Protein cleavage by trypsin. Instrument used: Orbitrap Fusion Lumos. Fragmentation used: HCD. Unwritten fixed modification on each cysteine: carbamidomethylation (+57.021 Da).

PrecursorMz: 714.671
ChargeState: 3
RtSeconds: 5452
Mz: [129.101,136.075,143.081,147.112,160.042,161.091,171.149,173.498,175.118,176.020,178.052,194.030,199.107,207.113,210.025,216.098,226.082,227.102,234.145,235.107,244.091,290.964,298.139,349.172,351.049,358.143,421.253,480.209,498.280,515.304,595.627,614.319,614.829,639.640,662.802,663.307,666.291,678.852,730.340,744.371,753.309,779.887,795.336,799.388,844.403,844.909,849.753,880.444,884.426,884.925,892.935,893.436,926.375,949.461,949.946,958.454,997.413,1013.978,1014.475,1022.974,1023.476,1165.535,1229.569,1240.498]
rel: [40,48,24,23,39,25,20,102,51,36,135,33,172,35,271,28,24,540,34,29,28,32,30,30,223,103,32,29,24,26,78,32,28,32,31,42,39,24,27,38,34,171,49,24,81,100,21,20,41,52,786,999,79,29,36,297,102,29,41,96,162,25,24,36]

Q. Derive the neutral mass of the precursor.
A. 2140.991 Da = 3 × (m/z − 1.00728).

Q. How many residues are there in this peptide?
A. Peptide length = 18 residues.

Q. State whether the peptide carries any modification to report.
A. Nope.

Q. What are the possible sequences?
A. PEMPEAMEQEEVNIPSRR (prob. 99%)

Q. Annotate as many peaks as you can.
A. 175.118 [y1], 515.304 [y4], 421.253 [y7++], 614.319 [y10++], 678.852 [y11++], 744.371 [y12++], 779.887 [y13++], 844.403 [y14++], 892.935 [y15++], 595.627 [y15+++], 958.454 [y16++], 1022.974 [y17++], 227.102 [b2], 358.143 [b3], 498.280 [y4-NH3], 884.426 [y15-NH3++], 949.461 [y16-H2O++], 949.946 [y16-NH3++], 1013.978 [y17-H2O++], 1014.475 [y17-NH3++], 199.107 [a2], 298.139 [internal-PEA], 844.909 [y14++ isotope], 884.925 [y15-NH3++ isotope], 893.436 [y15++ isotope], 1023.476 [y17++ isotope]